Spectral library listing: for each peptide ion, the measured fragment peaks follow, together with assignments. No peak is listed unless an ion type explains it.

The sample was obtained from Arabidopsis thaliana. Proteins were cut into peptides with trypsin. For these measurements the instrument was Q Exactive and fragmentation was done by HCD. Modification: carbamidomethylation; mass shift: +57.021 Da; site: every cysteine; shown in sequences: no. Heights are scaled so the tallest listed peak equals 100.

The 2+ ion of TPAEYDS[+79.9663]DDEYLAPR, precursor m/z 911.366
169.097 12 (internal-PA); 171.113 24 (a2); 173.092 3 (internal-AE-CO); 175.119 11 (y1); 181.097 3 (b2-H2O); 199.108 33 (b2);
201.087 7 (internal-AE); 242.150 3 (a3); 252.134 12 (b3-H2O); 255.144 8 (y2-NH3); 270.145 31 (b3); 272.172 63 (y2);
298.140 19 (internal-PAE); 343.209 50 (y3); 371.190 8 (a4); 381.174 5 (b4-H2O); 399.187 36 (b4); 456.294 17 (y4);
461.201 3 (internal-PAEY); 534.256 9 (a5); 544.237 6 (b5-H2O); 562.252 12 (b5); 576.227 7 (internal-PAEYD); 619.356 20 (y5);
663.283 4 (y11-H3PO4++); 677.276 10 (b6); 746.295 3 (b7-H3PO4); 748.399 12 (y6); 763.319 4 (y13-H3PO4++); 811.855 18 (y14-H3PO4++);
851.832 3 (y14-H2O++); 860.838 19 (y14++); 862.373 100 (prec-H3PO4++); 902.359 17 (prec-H2O++); 959.301 3 (b8); 978.454 13 (y8);
1047.475 14 (y9-H3PO4); 1074.325 5 (b9); 1145.448 15 (y9); 1162.503 33 (y10-H3PO4); 1203.367 3 (b10); 1260.480 14 (y10);
1268.450 3 (b11-H3PO4); 1325.563 36 (y11-H3PO4); 1366.432 3 (b11); 1381.539 3 (b12-H3PO4); 1423.542 23 (y11); 1454.608 15 (y12-H3PO4);
1461.491 4 (b12-H2O); 1479.511 4 (b12); 1525.644 20 (y13-H3PO4); 1534.572 10 (y12-H2O); 1550.547 4 (b13); 1551.547 4 (b13 13C);
1552.572 8 (y12); 1623.623 9 (y13)
Estimated confidence: near certain, 99%

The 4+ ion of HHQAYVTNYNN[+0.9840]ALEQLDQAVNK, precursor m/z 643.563
261.155 64 (y2); 301.114 10 (internal-NN[+0.9840]A); 319.146 26 (b5++); 360.224 9 (y3); 368.678 16 (b6++); 371.192 10 (internal-LEQ);
394.220 12 (y7++); 410.199 26 (b7-H2O++); 419.204 28 (b7++); 431.262 16 (y4); 467.220 18 (b8-H2O++); 472.211 13 (b12+++);
474.223 14 (b4); 476.226 18 (b8++); 542.293 14 (y5-NH3); 557.757 29 (b9++); 559.320 22 (y5); 614.778 15 (b10++);
637.284 54 (b5); 672.294 28 (b11++); 674.346 84 (y6); 699.300 36 (b12-NH3++); 707.811 100 (b12++); 736.354 56 (b6);
764.354 30 (b13++); 787.434 60 (y7); 820.374 21 (b7-NH3); 828.874 32 (b14++); 837.399 31 (b7); 884.391 12 (b15-NH3++);
892.909 19 (b15++); 893.406 29 (b15++ 13C); 915.491 36 (y8); 951.447 23 (b8); 1044.533 29 (y9); 1114.510 10 (b9)
Estimated confidence: very likely, 90%
Alternative assignments: HHQAYVTNYN[+0.9840]NALEQLDQAVNK (long shot, 5%)